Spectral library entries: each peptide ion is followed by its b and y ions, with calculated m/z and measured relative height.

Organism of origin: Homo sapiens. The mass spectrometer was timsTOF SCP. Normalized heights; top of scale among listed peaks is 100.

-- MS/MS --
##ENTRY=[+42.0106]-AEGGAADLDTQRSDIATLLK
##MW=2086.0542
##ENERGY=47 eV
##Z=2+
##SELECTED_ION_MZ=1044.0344
260.1969/65.3 y2+|357.1405/40.9 b4+|373.2809/100.0 y3+|428.1776/81.1 b5+|
474.3286/70.8 y4+|499.2147/83.4 b6+|614.2416/48.0 b7+|658.4498/32.3 y6+|
727.3257/65.3 b8+|842.3527/31.5 b9+|1016.6099/66.9 y9+|1429.6190/51.2 b14+

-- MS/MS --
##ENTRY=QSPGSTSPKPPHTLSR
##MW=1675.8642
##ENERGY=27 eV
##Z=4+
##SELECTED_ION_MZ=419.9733
262.1510/26.4 y2+|307.1745/51.7 y5++|355.7008/35.5 y6++|375.2350/31.5 y3+|
404.2272/65.2 y7++|468.2747/43.2 y8++|476.2827/100.0 y4+|516.8011/31.5 y9++|
560.3171/60.4 y10++|610.8409/49.1 y11++|613.3416/40.6 y5+|654.3569/45.8 y12++|
682.8677/13.9 y13++|708.3675/29.3 b14++|710.3944/38.5 y6+|807.4471/52.4 y7+|
935.5421/41.7 y8+|1032.5948/32.6 y9+

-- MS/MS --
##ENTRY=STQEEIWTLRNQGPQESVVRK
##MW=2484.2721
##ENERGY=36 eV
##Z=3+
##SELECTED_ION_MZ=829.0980
317.1456/60.6 b3+|402.2823/51.2 y3+|446.1881/62.9 b4+|471.7720/59.4 y8++|
500.2827/78.2 y9++|575.2308/45.3 b5+|588.3828/31.8 y5+|621.3335/47.7 y11++|
622.8171/52.9 b10++|688.3148/44.7 b6+|699.3840/34.7 y12++|743.8679/55.3 b12++|
755.9261/38.2 y13++|772.3786/53.5 b13++|806.4499/57.7 y14++|874.3941/41.2 b7+|
884.9343/33.5 b15++|899.4896/100.0 y15++|942.5367/14.7 y8+|956.0316/76.5 y16++|
1020.5529/59.4 y17++|1085.0742/55.3 y18++|1149.1035/31.2 y19++

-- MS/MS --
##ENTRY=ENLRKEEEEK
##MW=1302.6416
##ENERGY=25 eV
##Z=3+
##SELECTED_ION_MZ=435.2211
405.1980/45.3 y3+|474.2433/59.9 y7++|513.2780/69.2 b4+|530.7853/100.0 y8++|
534.2406/45.3 y4+|579.2753/55.8 b9++|587.8068/61.6 y9++|641.3729/38.4 b5+|
770.4155/37.8 b6+|791.3781/15.7 y6+|899.4581/30.8 b7+

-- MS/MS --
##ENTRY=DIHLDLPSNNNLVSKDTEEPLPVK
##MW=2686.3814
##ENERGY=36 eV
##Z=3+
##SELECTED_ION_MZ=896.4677
366.1772/57.0 b3+|479.2613/64.1 b4+|553.3708/67.2 y5+|594.2882/53.9 b5+|
617.2966/28.9 b11++|621.8325/100.0 y11++|707.3723/51.6 b6+